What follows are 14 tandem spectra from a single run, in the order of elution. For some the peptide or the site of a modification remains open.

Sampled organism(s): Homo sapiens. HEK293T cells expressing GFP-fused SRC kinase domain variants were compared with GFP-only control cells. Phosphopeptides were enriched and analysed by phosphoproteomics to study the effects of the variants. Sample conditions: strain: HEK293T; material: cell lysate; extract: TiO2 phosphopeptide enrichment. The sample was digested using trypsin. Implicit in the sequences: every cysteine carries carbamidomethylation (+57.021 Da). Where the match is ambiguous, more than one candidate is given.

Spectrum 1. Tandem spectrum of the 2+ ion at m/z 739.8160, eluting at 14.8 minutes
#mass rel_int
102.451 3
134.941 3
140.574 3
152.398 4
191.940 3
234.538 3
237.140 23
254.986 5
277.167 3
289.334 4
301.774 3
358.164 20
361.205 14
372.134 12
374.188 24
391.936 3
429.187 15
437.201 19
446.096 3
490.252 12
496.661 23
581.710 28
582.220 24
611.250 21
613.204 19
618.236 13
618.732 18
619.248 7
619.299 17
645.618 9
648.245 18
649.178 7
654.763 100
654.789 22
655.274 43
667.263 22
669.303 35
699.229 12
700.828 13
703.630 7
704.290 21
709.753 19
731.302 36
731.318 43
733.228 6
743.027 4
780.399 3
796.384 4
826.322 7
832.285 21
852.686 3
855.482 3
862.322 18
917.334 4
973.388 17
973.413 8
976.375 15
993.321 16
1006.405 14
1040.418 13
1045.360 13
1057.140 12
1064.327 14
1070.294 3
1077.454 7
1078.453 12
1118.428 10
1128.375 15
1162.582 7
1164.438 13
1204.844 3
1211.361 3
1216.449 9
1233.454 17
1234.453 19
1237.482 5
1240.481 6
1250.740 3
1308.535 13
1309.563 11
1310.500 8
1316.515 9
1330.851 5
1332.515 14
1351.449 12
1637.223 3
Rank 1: AVACSKY[Phospho]EEDVK
Conf.: firm
Alternative assignments: none found
Mods: phosphorylation on Y7 | Calculated mass: 1477.6160 Da | Taxon: Homo sapiens
Ion assignments:
- y3, 361.205
- y4, 490.252
- y5, 619.299
- y6, 862.322
- y8, 1077.454
- y9, 1237.482
- y9 2+, 619.248
- y10, 1308.535
- y10 2+, 654.763
- y11 2+, 704.290
- b9, 1118.428
- b10, 1233.454
- b11, 1332.515
- y7-NH3, 973.388
- precursor-NH3 2+, 731.302
- b10 iso1, 1234.453

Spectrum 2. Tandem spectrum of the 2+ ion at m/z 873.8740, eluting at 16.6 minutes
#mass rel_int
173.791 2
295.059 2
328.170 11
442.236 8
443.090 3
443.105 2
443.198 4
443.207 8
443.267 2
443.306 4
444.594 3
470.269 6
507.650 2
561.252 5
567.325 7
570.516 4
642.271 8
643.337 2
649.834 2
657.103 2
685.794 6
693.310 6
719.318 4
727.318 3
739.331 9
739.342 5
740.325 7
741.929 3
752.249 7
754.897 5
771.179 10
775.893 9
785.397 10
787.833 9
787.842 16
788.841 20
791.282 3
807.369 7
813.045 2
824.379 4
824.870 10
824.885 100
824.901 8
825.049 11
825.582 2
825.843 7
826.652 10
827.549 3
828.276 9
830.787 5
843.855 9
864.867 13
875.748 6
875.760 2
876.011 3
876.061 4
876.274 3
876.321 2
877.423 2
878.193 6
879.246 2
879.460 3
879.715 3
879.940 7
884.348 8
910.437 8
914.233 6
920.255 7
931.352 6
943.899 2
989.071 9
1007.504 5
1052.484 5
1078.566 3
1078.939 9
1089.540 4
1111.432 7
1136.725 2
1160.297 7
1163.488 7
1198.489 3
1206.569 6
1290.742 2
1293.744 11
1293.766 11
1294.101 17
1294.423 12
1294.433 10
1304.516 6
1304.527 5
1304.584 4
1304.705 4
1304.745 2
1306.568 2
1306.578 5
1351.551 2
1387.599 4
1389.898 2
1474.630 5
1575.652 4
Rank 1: RGNDPLTSS[Phospho]PGRS[Phospho]SR
Conf.: speculative
Alternative assignments: RGNDPLTSS[Phospho]PGRSS[Phospho]R (speculative); RGNDPLTS[Phospho]SPGRS[Phospho]SR (speculative); RGNDPLTS[Phospho]SPGRSS[Phospho]R (speculative)
The doubt is over which residue is modified.
Ion assignments (first sequence):
- y5, 642.271
- y6, 739.331
- y11, 1304.527
- b3, 328.170
- b4, 443.198
- y11-H3PO4, 1206.569
- b8-NH3, 824.379
- b9-H3PO4, 910.437
- b10-H3PO4, 1007.504
- b13-H3PO4, 1387.599
- b14-H3PO4, 1474.630
- precursor-H3PO4 2+, 824.885
- precursor-H2O 2+, 864.867

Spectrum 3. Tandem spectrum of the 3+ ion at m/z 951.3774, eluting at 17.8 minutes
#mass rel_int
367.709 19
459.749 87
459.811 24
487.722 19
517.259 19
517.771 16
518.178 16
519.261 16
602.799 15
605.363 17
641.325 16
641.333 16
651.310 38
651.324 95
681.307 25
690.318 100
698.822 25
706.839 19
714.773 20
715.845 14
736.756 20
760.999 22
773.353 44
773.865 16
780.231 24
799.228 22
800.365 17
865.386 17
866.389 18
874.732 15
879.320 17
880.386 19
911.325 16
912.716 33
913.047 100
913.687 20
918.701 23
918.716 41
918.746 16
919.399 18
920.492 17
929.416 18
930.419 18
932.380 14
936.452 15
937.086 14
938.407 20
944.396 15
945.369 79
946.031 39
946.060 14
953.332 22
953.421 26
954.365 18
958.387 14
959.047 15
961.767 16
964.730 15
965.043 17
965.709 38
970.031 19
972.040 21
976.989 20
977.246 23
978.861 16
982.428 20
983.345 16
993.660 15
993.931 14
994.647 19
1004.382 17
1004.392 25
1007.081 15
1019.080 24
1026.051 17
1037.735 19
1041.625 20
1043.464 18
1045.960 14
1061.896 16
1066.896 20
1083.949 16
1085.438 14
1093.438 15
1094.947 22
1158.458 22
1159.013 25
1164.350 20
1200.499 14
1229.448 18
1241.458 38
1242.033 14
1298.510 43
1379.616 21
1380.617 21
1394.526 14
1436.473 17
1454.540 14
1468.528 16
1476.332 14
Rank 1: EQLS[Phospho]ETEGS[Phospho]GEDEPGNDPSETTQKK
Conf.: fair
Alternative assignments: EQLS[Phospho]ET[Phospho]EGSGEDEPGNDPSETTQKK (speculative); EQLSET[Phospho]EGS[Phospho]GEDEPGNDPSETTQKK (speculative)
The doubt is over which residue is modified.
Taxon: Homo sapiens
Ion assignments (first sequence):
- y5, 605.363
- y6 2+, 367.709
- y8 2+, 459.749
- y9 2+, 517.259
- y11 2+, 602.799
- y12 2+, 651.324
- y13 2+, 715.845
- y14 2+, 773.353
- y16 2+, 866.389
- y20 2+, 1093.438
- y22 2+, 1241.458
- y13-H2O 2+, 706.839
- y18-H3PO4 2+, 929.416
- y19-H3PO4 2+, 993.931
- b7-H2O, 879.320
- precursor-H3PO4 3+, 918.716
- precursor-H2O 3+, 945.369

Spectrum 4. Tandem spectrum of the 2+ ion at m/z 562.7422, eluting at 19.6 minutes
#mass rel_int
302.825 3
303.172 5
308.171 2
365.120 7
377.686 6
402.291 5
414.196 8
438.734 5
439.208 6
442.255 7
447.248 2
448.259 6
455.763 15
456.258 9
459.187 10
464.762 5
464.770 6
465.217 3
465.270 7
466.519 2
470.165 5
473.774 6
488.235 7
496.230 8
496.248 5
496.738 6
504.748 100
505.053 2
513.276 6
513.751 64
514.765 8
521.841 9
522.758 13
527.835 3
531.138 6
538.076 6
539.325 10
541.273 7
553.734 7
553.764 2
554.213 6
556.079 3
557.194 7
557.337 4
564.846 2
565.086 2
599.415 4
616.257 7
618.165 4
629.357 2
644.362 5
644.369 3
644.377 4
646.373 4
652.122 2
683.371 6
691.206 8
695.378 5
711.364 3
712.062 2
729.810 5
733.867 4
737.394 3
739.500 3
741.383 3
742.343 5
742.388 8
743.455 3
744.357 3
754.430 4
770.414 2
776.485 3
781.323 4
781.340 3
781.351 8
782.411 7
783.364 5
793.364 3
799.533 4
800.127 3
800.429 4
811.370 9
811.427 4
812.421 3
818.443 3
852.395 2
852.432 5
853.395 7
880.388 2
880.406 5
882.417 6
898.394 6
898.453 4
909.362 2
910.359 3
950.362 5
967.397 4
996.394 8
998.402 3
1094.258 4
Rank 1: KSS[Phospho]SSS[Phospho]LLR
Conf.: tentative
Alternative assignments: KSS[Phospho]SS[Phospho]SLLR (speculative); KS[Phospho]SSSS[Phospho]LLR (speculative)
The doubt is over which residue is modified.
Ion assignments (first sequence):
- y6, 742.343
- y7, 909.362
- y8, 996.394
- b4, 470.165
- b5, 557.194
- b8, 950.362
- y5-H3PO4, 557.337
- y6-H3PO4, 644.369
- y7-H3PO4, 811.370
- y8-H3PO4, 898.394
- b3-H2O, 365.120
- b8-H3PO4, 852.395
- precursor-H3PO4 2+, 513.751
- precursor-H2O 2+, 553.734

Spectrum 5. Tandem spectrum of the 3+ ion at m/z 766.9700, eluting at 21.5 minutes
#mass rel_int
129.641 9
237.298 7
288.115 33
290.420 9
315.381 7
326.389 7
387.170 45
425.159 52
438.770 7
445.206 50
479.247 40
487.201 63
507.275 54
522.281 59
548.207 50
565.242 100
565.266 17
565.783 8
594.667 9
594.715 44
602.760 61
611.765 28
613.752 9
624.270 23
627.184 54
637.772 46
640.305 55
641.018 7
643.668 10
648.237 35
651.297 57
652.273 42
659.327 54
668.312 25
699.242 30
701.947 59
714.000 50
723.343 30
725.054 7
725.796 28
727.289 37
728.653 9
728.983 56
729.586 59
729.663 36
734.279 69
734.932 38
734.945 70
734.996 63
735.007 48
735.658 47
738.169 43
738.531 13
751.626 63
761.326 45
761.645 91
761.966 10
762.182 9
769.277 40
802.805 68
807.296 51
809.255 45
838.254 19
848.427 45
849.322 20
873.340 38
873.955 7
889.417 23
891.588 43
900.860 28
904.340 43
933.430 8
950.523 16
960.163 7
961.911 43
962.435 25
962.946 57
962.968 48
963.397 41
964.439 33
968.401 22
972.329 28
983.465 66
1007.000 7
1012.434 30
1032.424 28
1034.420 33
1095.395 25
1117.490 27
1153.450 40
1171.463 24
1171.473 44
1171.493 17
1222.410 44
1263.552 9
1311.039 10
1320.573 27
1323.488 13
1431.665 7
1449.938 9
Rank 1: VSTHS[Phospho]QEMDSGTEYGMGSSTK
Conf.: speculative
Alternative assignments: VS[Phospho]THSQEMDSGTEYGMGSSTK (speculative); VST[Phospho]HSQEMDSGTEYGMGSSTK (speculative); VSTHSQEMDSGTEY[Phospho]GMGSSTK (speculative)
The doubt is over which residue is modified.
Ion assignments (first sequence):
- y5, 479.247
- y11, 1117.490
- y12 2+, 602.760
- y14 2+, 725.796
- b7, 849.322
- b7 2+, 425.159
- b9, 1095.395
- b11-NH3, 1222.410

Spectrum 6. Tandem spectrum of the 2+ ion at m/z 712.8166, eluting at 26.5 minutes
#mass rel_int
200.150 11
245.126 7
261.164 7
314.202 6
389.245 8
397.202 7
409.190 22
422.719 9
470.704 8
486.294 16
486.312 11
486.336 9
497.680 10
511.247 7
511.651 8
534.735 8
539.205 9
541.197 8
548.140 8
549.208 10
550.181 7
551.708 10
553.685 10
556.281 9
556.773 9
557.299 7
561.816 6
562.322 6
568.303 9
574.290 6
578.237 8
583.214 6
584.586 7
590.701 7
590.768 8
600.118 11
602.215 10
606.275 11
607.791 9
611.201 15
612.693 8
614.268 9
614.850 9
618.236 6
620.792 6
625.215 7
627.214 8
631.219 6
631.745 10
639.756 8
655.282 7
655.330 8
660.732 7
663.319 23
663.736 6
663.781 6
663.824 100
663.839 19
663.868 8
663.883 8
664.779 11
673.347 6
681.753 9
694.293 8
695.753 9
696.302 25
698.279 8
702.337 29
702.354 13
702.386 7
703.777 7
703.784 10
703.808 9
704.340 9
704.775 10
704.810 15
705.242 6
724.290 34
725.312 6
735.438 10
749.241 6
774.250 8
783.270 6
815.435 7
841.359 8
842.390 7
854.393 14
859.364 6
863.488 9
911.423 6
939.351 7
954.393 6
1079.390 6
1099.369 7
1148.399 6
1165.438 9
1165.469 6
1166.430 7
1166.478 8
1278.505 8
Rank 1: RHDS[Phospho]DTFPELK
Conf.: good
Alternative assignments: RHDSDT[Phospho]FPELK (speculative)
The doubt is over which residue is modified.
Mods: phosphorylation on S4 | Calculated mass: 1423.6133 Da | Taxon: Homo sapiens
Ion assignments (first sequence):
- y3, 389.245
- y4, 486.294
- b3, 409.190
- b7, 939.351
- b9, 1165.438
- b9 2+, 583.214
- b10, 1278.505
- b10 2+, 639.756
- b6-H3PO4, 694.293
- b6-H2O, 774.250
- b7-H3PO4, 841.359
- b9-NH3, 1148.399
- b10-H3PO4 2+, 590.768
- precursor-H3PO4 2+, 663.824
- precursor-H2O 2+, 703.808

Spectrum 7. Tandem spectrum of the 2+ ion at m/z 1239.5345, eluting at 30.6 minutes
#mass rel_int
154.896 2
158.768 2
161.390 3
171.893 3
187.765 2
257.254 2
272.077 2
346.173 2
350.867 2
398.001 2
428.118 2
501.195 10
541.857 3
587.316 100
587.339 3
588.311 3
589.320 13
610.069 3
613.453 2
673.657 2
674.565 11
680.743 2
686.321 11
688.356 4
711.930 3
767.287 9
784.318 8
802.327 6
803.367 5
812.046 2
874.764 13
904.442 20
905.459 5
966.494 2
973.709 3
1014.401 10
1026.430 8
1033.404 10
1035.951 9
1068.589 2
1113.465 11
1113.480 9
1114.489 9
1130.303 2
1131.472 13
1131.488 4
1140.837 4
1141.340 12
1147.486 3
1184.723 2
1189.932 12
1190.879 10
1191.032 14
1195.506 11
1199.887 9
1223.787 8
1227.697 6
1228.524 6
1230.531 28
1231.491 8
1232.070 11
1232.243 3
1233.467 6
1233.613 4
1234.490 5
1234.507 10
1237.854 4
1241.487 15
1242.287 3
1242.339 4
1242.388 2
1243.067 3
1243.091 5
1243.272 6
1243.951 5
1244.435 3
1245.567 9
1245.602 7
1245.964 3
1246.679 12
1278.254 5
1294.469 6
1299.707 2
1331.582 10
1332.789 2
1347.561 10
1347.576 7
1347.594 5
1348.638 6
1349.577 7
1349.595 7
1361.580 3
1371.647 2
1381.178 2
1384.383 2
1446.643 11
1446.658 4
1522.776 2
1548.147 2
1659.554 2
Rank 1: NSVDEQEETVISY[Phospho]ESTPEVSR
Conf.: good
Alternative assignments: none found
Mods: phosphorylation on Y13 | Calculated mass: 2477.0483 Da | Taxon: Homo sapiens
Ion assignments:
- y5, 587.316
- y6, 688.356
- y8, 904.442
- y9, 1147.486
- y10, 1234.490
- y11, 1347.576
- y12, 1446.658
- b7, 802.327
- b10, 1131.488
- b12, 1331.582
- b7-H2O, 784.318
- b9-H2O, 1014.401
- b10-H2O, 1113.465
- precursor-H2O 2+, 1230.531

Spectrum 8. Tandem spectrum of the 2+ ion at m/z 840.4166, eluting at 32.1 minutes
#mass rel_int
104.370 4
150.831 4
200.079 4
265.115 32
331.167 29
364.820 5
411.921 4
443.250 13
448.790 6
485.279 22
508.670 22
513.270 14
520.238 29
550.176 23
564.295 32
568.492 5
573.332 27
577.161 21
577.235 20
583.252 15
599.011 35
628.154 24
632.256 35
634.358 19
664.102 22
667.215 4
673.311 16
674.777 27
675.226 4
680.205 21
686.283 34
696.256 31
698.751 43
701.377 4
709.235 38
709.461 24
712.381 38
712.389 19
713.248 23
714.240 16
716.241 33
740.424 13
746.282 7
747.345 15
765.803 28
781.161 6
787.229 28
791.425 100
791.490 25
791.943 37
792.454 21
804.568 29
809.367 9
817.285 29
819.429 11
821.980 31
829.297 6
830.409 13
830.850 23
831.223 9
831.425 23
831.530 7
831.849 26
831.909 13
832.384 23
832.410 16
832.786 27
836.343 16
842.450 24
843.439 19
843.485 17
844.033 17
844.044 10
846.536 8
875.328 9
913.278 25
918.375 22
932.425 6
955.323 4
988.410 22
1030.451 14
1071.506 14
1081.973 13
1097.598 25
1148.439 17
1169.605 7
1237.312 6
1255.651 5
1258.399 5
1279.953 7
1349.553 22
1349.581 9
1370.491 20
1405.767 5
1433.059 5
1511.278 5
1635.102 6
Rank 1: LREVIEIEDASPT[Phospho]K
Conf.: tentative
Alternative assignments: none found
Ion assignments:
- y5, 583.252
- b6, 740.424
- b9, 1097.598
- b11, 1255.651
- y5-H3PO4, 485.279
- precursor-H3PO4 2+, 791.425
- precursor-H2O 2+, 831.425
- precursor-NH3 2+, 831.909
- precursor-NH3 2+ iso1, 832.410

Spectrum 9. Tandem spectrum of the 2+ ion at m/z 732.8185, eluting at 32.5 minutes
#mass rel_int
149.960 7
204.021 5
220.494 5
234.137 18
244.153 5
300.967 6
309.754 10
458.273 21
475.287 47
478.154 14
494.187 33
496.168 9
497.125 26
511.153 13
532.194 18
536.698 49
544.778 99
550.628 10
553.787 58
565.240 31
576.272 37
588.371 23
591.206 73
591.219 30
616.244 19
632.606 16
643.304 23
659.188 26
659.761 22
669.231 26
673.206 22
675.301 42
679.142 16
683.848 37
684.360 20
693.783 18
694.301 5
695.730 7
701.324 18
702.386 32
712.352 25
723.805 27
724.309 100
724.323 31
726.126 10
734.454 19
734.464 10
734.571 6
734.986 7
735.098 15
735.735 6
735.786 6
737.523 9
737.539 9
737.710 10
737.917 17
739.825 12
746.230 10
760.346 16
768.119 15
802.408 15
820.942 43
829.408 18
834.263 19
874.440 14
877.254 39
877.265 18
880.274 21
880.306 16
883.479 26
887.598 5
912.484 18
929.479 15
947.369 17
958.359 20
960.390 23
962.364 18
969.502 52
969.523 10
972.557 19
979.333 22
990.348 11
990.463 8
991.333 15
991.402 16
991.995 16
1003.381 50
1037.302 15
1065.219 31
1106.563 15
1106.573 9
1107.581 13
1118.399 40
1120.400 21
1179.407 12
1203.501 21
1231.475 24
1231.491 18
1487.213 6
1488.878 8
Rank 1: DY[Phospho]HSYMLQISK
Conf.: firm
Alternative assignments: none found
Mods: phosphorylation on Y2 | Calculated mass: 1463.6156 Da | Taxon: Homo sapiens
Ion assignments:
- y4, 475.287
- y5, 588.371
- y8, 969.502
- y9, 1106.563
- y9 2+, 553.787
- y10 2+, 675.301
- b6, 877.254
- b7, 990.348
- b8, 1118.399
- b9, 1231.491
- b9 2+, 616.244
- b10 2+, 659.761
- y6-NH3, 702.386
- y9-H2O 2+, 544.778
- precursor-H2O 2+, 723.805
- precursor-NH3 2+, 724.309

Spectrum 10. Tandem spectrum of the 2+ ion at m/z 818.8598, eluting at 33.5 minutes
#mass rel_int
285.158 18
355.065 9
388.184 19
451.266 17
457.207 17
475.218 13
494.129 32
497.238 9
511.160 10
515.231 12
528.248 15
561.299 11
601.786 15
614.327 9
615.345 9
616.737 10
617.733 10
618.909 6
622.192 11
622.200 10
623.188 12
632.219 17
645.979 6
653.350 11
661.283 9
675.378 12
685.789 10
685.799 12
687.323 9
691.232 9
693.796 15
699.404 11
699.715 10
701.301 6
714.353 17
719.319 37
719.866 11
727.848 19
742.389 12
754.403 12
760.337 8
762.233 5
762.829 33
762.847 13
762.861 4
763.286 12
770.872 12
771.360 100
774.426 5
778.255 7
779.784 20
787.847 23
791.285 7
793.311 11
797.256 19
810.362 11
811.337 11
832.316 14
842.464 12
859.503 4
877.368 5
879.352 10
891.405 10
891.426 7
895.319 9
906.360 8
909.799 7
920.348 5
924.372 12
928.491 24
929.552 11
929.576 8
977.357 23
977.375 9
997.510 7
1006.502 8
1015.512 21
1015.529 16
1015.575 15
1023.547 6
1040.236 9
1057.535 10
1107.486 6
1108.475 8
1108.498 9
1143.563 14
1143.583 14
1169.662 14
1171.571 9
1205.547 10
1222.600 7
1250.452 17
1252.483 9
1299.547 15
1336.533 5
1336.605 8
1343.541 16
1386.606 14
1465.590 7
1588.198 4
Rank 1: SYY[Phospho]QSSVQYLYR
Conf.: good
Alternative assignments: SY[Phospho]YQSSVQYLYR (speculative)
The doubt is over which residue is modified.
Mods: phosphorylation on Y3 | Calculated mass: 1635.6970 Da | Taxon: Homo sapiens
Ion assignments (first sequence):
- y3, 451.266
- y4, 614.327
- y5, 742.389
- y7, 928.491
- y8, 1015.529
- y9, 1143.583
- y10, 1386.606
- y10 2+, 693.796
- b3, 494.129
- b4, 622.192
- b7, 895.319
- b10, 1299.547
- y8-H2O, 997.510
- b6-H2O, 778.255

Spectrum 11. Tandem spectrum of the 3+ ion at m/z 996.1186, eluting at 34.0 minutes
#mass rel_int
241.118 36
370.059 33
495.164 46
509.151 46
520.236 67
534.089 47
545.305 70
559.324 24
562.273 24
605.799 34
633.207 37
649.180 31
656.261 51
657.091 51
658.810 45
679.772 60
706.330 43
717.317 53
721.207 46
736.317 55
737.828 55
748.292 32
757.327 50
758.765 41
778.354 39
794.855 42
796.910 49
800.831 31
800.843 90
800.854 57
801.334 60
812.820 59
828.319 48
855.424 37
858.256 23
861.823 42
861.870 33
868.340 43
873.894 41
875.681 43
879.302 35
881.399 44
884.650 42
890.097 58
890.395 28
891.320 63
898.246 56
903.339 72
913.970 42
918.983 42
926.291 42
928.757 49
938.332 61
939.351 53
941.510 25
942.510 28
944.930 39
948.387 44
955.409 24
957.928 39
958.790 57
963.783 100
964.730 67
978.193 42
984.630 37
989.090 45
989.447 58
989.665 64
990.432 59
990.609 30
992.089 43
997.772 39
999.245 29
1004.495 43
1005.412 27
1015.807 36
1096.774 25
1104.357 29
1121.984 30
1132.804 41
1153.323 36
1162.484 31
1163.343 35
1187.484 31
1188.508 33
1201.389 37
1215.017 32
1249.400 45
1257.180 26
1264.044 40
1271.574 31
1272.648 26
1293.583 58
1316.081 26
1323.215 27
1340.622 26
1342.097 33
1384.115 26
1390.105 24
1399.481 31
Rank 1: MAPTPIPTRS[Phospho]PSDSSTAS[Phospho]TPVAEQIER
Conf.: speculative
Alternative assignments: MAPTPIPTRS[Phospho]PSDSSTAST[Phospho]PVAEQIER (speculative); MAPTPIPTRS[Phospho]PSDSST[Phospho]ASTPVAEQIER (speculative); MAPTPIPTRS[Phospho]PSDSS[Phospho]TASTPVAEQIER (speculative)
The doubt is over which residue is modified.
Ion assignments (first sequence):
- y4, 545.305
- y8, 941.510
- y14 2+, 778.354
- y21 2+, 1188.508
- y23 2+, 1293.583
- y25 3+, 928.757
- b12 2+, 658.810
- b25 2+, 1342.097
- y25-NH3 2+, 1384.115
- y8 iso1, 942.510

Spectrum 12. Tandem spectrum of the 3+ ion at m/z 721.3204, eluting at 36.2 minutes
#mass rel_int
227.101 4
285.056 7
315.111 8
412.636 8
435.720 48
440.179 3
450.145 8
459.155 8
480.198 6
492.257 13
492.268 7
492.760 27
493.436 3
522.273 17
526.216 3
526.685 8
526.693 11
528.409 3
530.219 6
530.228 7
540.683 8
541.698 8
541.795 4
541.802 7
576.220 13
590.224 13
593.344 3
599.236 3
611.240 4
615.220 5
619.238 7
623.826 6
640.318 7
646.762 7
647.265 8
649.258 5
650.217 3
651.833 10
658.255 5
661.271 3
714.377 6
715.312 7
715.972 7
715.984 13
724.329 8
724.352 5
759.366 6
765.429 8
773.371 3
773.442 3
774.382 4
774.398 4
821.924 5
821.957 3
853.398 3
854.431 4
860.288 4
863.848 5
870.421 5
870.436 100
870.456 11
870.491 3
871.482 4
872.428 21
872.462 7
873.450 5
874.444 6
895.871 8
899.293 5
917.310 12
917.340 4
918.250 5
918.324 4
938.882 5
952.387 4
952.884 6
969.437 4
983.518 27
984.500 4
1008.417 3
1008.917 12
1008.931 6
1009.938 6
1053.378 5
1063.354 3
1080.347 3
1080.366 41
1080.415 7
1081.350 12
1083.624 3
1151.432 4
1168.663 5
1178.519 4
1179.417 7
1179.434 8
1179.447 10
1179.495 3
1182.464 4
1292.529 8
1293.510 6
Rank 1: REDESY[Phospho]GYVLPNHMMLK
Conf.: firm
Alternative assignments: none found
Mods: phosphorylation on Y6 | Calculated mass: 2160.9374 Da | Taxon: Homo sapiens
Ion assignments:
- y4, 522.273
- y6, 773.371
- y7, 870.436
- y7 2+, 435.720
- y8, 983.518
- y8 2+, 492.257
- y9 2+, 541.795
- y11 2+, 651.833
- b4, 530.219
- b6, 860.288
- b7, 917.310
- b7 2+, 459.155
- b8, 1080.366
- b8 2+, 540.683
- b9, 1179.434
- b9 2+, 590.224
- b10, 1292.529
- b10 2+, 646.762
- b16 2+, 1008.417
- y7-NH3, 853.398
- b5-H2O, 599.236
- b7-H2O, 899.293
- b7-H2O 2+, 450.145
- b8-NH3, 1063.354
- a9, 1151.432
- precursor-H2O 3+, 715.312
- int PNHM, 480.198
- int PNHMM, 611.240
- int PNHMML, 724.329
- b10 2+ iso1, 647.265

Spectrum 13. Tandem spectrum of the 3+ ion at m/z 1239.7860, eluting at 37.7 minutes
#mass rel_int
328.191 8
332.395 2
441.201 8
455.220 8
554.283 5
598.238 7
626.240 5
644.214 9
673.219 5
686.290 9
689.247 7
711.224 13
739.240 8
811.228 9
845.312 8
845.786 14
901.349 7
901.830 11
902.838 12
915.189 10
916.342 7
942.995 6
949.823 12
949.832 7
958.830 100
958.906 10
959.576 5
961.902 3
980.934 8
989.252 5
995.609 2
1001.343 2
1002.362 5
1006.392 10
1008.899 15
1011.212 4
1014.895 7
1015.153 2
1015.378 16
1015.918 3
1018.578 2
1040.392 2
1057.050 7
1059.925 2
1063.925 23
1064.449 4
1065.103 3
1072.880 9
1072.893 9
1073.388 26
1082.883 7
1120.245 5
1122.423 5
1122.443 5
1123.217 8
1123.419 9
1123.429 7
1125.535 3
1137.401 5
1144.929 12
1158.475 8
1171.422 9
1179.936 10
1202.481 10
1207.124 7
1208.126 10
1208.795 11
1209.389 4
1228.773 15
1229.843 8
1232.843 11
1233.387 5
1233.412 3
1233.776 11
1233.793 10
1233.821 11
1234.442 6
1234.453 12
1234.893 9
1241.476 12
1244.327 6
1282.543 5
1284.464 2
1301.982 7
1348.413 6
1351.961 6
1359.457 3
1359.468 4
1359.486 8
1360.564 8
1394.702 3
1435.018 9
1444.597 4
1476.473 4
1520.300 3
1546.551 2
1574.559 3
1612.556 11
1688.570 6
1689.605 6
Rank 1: FSEMMNNM[Oxidation]GGDEDVDLPEVDGADDDSQDS[Phospho]DDEK
Conf.: tentative
Alternative assignments: FSEM[Oxidation]MNNMGGDEDVDLPEVDGADDDSQDS[Phospho]DDEK (speculative); FSEMM[Oxidation]NNMGGDEDVDLPEVDGADDDSQDS[Phospho]DDEK (speculative)
The doubt is over which residue is modified.
Taxon: Homo sapiens
Ion assignments (first sequence):
- y5, 673.219
- y10, 1233.387
- y11, 1348.413
- y13, 1476.473
- y15 2+, 845.786
- y17 2+, 958.830
- y18 2+, 1015.378
- y19 2+, 1072.893
- y20 2+, 1122.423
- y21 2+, 1179.936
- y23 2+, 1301.982
- y28 2+, 1546.551
- b5, 626.240
- b8, 1001.343
- b12, 1359.468
- b15, 1688.570
- y17-H2O 2+, 949.823
- y21-NH3 2+, 1171.422
- a5, 598.238
- precursor-H3PO4 3+, 1207.124
- precursor-H2O 3+, 1233.776
- int PEVD, 441.201

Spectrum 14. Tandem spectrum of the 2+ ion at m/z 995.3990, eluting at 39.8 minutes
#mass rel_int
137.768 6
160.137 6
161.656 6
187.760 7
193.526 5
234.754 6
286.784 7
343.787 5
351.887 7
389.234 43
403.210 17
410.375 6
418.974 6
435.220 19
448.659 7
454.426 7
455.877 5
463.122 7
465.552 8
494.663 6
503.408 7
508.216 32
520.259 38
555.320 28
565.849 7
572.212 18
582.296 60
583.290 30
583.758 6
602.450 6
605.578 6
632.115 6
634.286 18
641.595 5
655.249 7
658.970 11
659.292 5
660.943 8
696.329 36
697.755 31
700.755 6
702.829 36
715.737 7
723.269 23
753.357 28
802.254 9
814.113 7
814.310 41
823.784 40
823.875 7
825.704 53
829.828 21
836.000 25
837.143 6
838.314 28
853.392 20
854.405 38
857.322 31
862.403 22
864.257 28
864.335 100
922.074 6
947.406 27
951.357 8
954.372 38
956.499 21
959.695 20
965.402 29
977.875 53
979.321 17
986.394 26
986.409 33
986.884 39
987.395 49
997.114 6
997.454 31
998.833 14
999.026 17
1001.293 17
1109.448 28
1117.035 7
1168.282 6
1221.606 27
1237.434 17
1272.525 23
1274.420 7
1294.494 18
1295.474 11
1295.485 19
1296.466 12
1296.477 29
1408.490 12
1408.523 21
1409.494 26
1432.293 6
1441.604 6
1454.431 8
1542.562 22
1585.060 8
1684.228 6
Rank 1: YVTAFNGELEDY[Phospho]MSDR
Conf.: good
Alternative assignments: none found
Mods: phosphorylation on Y12 | Calculated mass: 1988.7863 Da | Taxon: Homo sapiens
Ion assignments:
- y4, 508.216
- y9, 1237.434
- y11, 1408.523
- y14 2+, 864.335
- b4, 435.220
- b5, 582.296
- b6, 696.329
- b7, 753.357
- precursor-H2O 2+, 986.394
- precursor-NH3 2+, 986.884